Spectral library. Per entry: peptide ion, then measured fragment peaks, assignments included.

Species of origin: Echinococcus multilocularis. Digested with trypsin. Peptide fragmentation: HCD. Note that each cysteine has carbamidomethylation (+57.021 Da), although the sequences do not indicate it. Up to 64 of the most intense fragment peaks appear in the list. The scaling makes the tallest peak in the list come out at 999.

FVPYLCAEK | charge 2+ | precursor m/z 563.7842
<pre>
120.081=999 = Imm-F
219.149=683 = a2
233.128=374 = internal-PY-CO
620.306=363 = y5
783.369=259 = y6
261.123=243 = internal-PY
440.715=243 = y7++
880.420=241 = y7
507.224=196 = y4
86.097=195 = Imm-L/I
129.102=174 = y1-H2O
136.076=123 = Imm-Y
147.113=119 = y1
201.123=101
84.082=101 = Imm-K-NH3
302.636=90
247.144=88 = b2
374.208=87 = internal-PYL
130.087=84 = y1-NH3
801.455=80
347.192=78 = y3
110.072=74
361.117=70 = internal-CAE
175.119=70
229.118=67
534.237=59 = internal-PYLC
605.275=47 = internal-PYLCA
276.156=47 = y2
615.358=45
274.122=44 = internal-LC
734.318=43 = internal-PYLCAE
185.165=43
437.185=40 = internal-YLC
232.075=36 = internal-CA
474.199=35 = internal-LCAE
345.160=32 = internal-LCA
900.531=32
258.144=31 = y2-H2O
401.180=30
84.045=28 = Imm-E-H2O
506.243=27
577.278=27
133.043=27 = Imm-C(cam)
446.212=25
714.426=24
240.137=24
219.174=23
421.156=22
101.107=22 = Imm-K
302.678=21
752.329=21
102.056=20 = Imm-E
392.234=20
443.229=20
187.146=19
158.093=18
514.260=18
131.118=18
213.158=18
249.160=17
122.567=17
489.217=17 = y4-H2O
101.071=17
173.129=17
</pre>
Confidence: 0.99

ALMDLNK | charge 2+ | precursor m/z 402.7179
<pre>
86.097=999 = Imm-L/I
72.082=649
157.134=523 = a2
129.103=228 = y1-H2O
175.119=204
171.149=173
104.053=121 = Imm-M
147.113=109 = y1
70.066=104
261.156=99 = y2
185.129=97 = b2
200.140=95 = internal-LN-CO
84.081=94 = Imm-K-NH3
620.307=91 = y5
136.076=82
120.081=78
247.074=75 = internal-MD
374.240=69 = y3
489.267=64 = y4
383.215=63
110.072=60
101.072=60
216.748=58
143.118=58
201.123=48 = internal-DL-CO
130.087=48 = y1-NH3
226.118=48
244.130=47 = y2-NH3
183.113=45
159.077=44
187.144=44
87.056=40 = Imm-N
360.160=40 = internal-LMD
258.146=38
199.145=38
74.061=36
84.045=35
229.119=35 = internal-DL
274.187=33
228.134=32 = internal-LN
88.040=31 = Imm-D
56.050=31
169.134=30
288.203=30
496.297=29
567.335=28
158.093=28
207.113=28
242.151=27
60.045=27
115.087=26
215.139=26
349.177=26
307.174=26
186.088=24
146.064=23
218.150=23
243.147=23 = y2-H2O
69.071=23
312.176=22
217.136=22
199.180=22
752.423=21
157.097=20
</pre>
Confidence: 0.99

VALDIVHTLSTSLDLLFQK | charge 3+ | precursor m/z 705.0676
<pre>
171.113=999 = b2
422.239=555 = y3
763.434=377 = y6
258.144=316 = y2-NH3
648.414=298 = y5
229.118=294 = internal-LD
535.324=279 = y4
342.202=274 = internal-LDI
201.123=258 = internal-LS
1151.628=250 = y10
275.171=242 = y2
147.113=233 = y1
963.550=224 = y8
300.155=215 = internal-ALD
1365.758=209 = y12
276.134=205 = internal-FQ
257.161=196 = y2-H2O
679.376=182
876.521=167 = y7
1264.708=165 = y11
342.263=162
173.128=162 = internal-LS-CO
239.114=154 = internal-HT
237.135=153 = internal-VH
399.225=146 = b4
1064.595=130 = y9
661.367=124
1295.681=120
792.458=111
157.133=110 = internal-AL-CO
578.328=104
742.909=98 = y13-H2O++
185.128=95 = internal-AL
849.474=94 = b8
566.292=93
751.909=91 = y13++
774.449=87
1031.576=87 = b10-H2O
1502.815=87 = y13
387.204=86
649.406=85
1049.572=85
316.147=84 = internal-SLD
750.414=83
239.173=82
465.246=80 = internal-DIVH
413.233=79
797.517=77
302.638=76
385.246=75
240.134=74
650.442=73
944.535=71
171.078=71
185.165=70
748.430=70 = b7
284.197=70 = b3
962.555=70 = b9
165.102=68
831.461=67 = b8-H2O
550.336=67
159.092=67
175.119=65
1067.569=59
</pre>
Confidence: 0.99

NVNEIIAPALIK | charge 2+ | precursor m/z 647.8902
<pre>
186.124=999 = a2
541.371=536 = y5
725.494=383 = y7
214.119=367 = b2
244.093=366 = internal-NE
612.406=346 = y6
129.103=340 = y1-H2O
169.097=235 = internal-AP
282.181=232 = internal-IAP
874.453=220
357.178=215 = internal-NEI
120.081=188
838.579=181 = y8
141.102=175 = internal-AP-CO
1081.657=174 = y10
466.300=162
457.206=148 = b4
529.764=142
353.218=141 = internal-IAPA
302.628=123
1053.561=123
127.087=120
841.417=117
395.264=114 = internal-IIAP
216.097=104 = internal-NE-CO
940.477=100
367.270=99
328.160=97 = b3
579.385=96
175.086=92
302.672=91
777.399=90
147.113=85 = y1
967.605=83 = y9
226.081=79 = internal-NE-H2O
136.076=78
260.196=77 = y2
191.117=77
325.224=77
525.264=74
219.113=67
373.282=67 = y3
311.132=67 = b3-NH3
438.304=66
694.354=63
613.402=63
339.166=54 = internal-NEI-H2O
294.107=49
240.134=47 = internal-APA
743.545=47
353.148=45
102.055=44 = Imm-E
343.162=42 = internal-VNE
470.258=42 = internal-NEII
735.479=42
242.188=41 = y2-H2O
541.285=39
530.259=39
438.238=39
613.068=38
227.174=37 = internal-II
355.271=36 = y3-H2O
199.181=35 = internal-II-CO
371.155=34
</pre>
Confidence: 0.99